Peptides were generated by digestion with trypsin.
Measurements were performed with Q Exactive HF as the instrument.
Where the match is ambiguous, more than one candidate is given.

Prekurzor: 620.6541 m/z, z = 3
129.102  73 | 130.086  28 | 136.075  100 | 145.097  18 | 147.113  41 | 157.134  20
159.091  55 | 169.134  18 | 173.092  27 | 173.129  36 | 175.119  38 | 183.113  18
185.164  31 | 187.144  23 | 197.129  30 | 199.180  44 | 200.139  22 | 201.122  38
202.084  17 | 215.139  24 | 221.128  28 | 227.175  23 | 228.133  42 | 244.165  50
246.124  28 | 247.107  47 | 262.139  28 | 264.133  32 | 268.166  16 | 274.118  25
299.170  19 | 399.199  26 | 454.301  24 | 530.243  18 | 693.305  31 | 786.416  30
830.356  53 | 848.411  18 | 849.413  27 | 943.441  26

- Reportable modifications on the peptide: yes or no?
  No modifications to list.

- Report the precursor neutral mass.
  It is 1858.940 Da, since (m/z − 1.00728) × 3 gives that value.

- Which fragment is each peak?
  m/z 147.113: y1
m/z 262.139: y2
m/z 399.199: y3
m/z 530.243: y4
m/z 693.305: y5
m/z 830.356: y6
m/z 943.441: y7
m/z 129.102: y1-18
m/z 130.086: y1-17
m/z 274.118: b2-18
m/z 786.416: b7-18
m/z 848.411: b14-18(2+)
m/z 264.133: a2
m/z 299.170: int(ALN)
m/z 454.301: int(LNII)
m/z 136.075: imm. Y

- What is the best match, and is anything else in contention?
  {"QYITALNIIHYMHDK": "99%"}

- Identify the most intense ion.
  m/z 136.075 is imm. Y: the immonium ion of tyrosine.

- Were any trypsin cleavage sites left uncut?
  No missed cleavages.